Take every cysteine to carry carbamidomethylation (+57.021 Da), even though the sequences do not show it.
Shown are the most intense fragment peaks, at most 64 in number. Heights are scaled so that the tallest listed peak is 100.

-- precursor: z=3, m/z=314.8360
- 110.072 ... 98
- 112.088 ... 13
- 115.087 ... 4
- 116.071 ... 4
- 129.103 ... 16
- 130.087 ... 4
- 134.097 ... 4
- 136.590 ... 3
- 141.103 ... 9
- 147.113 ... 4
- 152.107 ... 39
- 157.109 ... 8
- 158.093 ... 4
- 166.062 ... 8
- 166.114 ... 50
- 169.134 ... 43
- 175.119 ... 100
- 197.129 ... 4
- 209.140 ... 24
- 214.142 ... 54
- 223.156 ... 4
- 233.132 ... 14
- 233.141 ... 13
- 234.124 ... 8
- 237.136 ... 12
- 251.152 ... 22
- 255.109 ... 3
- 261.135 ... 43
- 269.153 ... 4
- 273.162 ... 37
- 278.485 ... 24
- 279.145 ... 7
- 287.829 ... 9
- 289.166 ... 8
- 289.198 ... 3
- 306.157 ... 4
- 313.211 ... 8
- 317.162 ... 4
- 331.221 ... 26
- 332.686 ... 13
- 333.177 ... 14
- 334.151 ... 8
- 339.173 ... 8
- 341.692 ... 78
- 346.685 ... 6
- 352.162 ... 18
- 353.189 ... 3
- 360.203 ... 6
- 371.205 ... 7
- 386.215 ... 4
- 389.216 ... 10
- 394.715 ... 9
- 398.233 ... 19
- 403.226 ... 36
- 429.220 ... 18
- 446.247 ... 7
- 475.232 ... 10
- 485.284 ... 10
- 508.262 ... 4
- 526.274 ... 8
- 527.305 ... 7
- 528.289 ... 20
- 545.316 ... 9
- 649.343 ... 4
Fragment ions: 175.119: y1 +R, 331.221: y2 +R, 166.114: y2^2, 446.247: y3 +D, 545.316: y4 +V, 273.162: y4^2, 341.692: y5^2 +H, 398.233: y6^2 +L, 157.109: y1-H2O, 158.093: y1-NH3, 313.211: y2-H2O, 429.220: y3-NH3, 527.305: y4-H2O, 528.289: y4-NH3, 332.686: y5-H2O^2, 333.177: y5-NH3^2, 197.129: b2-CH4SO, 233.132: a2, 209.140: int(HV-CO), 223.156: int(LH-CO), 237.136: int(HV), 251.152: int(LH), 352.162: int(HVD), 371.205: int(VDR), 508.262: int(HVDR), 110.072: immonium H, 112.088: immonium R-NH3
Peptide: M(+15.99)LHVDRR
Confidence: confident, 99%
Formula: C38H67N15O11S | Monoisotopic mass: 941.4865 Da | Precursor error: -0.4 ppm | Matched intensity: 59% | Taxon: Homo sapiens | Measured neutral mass: 941.486 Da | Order not fixed by the main ion series: none

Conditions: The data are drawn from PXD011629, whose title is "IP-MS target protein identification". Antibody cross-linked to CNBr-activated Sepharose 4B, pull-down from membrane or nuclear extracts; target band excised from Coomassie-stained SDS-PAGE, in-gel digested; LC-MS/MS on Q Exactive or LTQ Orbitrap Velos. Conditions of this sample: material: SDS-PAGE gel band of immunoprecipitate; treatment: immunoprecipitation with monoclonal antibody; extract: antibody pull-down, in-gel digest. Protease used: trypsin. Peptides were fragmented with HCD.